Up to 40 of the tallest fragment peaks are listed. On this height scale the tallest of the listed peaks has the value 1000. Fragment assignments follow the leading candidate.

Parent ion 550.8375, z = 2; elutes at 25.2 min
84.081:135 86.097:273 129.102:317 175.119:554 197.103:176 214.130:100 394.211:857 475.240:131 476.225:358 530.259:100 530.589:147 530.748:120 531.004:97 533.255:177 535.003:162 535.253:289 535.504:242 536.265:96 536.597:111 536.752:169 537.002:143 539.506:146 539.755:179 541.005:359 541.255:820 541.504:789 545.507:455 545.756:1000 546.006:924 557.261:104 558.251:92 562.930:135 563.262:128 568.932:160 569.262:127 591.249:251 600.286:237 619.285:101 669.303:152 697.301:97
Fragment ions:
imm(K-NH3): 84.081
imm(L/I): 86.097
y1-H2O: 129.102
Suggested sequence: LTQAAIVKEK [weak]

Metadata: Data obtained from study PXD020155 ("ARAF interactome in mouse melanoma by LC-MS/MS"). The material is from Mus musculus. Enzyme used for proteolysis: trypsin. Note that the data were acquired on Q Exactive HF-X with HCD fragmentation.